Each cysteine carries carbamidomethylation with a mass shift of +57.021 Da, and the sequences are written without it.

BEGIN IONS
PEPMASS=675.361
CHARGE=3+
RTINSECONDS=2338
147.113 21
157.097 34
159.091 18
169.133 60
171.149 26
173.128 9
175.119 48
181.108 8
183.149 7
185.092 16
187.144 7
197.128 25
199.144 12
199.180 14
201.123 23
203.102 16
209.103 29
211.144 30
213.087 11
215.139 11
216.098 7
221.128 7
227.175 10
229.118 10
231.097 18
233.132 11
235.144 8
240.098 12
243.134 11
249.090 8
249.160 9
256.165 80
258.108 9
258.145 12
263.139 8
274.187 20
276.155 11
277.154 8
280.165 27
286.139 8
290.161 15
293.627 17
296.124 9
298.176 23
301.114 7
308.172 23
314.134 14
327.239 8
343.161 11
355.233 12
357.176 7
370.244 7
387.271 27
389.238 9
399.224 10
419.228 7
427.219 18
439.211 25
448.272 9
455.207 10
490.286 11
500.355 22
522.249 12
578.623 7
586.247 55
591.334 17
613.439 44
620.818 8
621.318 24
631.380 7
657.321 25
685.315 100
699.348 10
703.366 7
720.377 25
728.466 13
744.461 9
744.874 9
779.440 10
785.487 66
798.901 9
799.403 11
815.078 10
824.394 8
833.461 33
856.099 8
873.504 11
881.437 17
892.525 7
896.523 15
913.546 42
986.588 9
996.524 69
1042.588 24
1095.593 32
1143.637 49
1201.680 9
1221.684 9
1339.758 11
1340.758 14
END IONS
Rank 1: HAVMM(ox)VPVTEQGDLLLVR, 0.75; alternatively HAVM(ox)MVPVTEQGDLLLVR, 0.20
Same sequence; the site is what is uncertain.
Protein match: ADP compounds hydrolase NudE (nudE, B6ENW0) | Protein positions: 47-64
Peak assignments (best match): 175.12 (y(1)), 274.19 (y(2)), 387.27 (y(3)), 500.36 (y(4)), 613.44 (y(5)), 728.47 (y(6)), 785.49 (y(7)), 913.55 (y(8)), 1042.59 (y(9)), 1143.64 (y(10)), 1339.76 (y(12)), 209.10 (b(2)), 308.17 (b(3)), 439.21 (b(4)), 586.25 (b(5)), 293.63 (b(5)(2+)), 685.32 (b(6)), 343.16 (b(6)(2+)), 881.44 (b(8)), 370.24 (y(3)-NH3), 896.52 (y(8)-NH3), 448.27 (y(8)-H2O(2+)), 290.16 (b(3)-H2O), 522.25 (b(5)-CH4SO), 621.32 (b(6)-CH4SO), 181.11 (a(2)), 657.32 (a(6)), 280.17 (int PVT-H2O), 286.14 (int GDL), 298.18 (int PVT), 301.11 (int QGD), 399.22 (int GDLL), 427.22 (int PVTE), 1340.76 (y(12) 13C)

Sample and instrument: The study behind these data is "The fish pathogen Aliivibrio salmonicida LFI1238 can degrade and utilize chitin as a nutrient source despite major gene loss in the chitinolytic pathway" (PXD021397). Taxon: Aliivibrio salmonicida LFI1238. Experimental condition: strain: LFI1238; medium: minimal medium with 1% beta-chitin as sole carbon source; time: mid-exponential phase. Protein cleavage by trypsin. Which instrument and fragmentation? Q Exactive and HCD.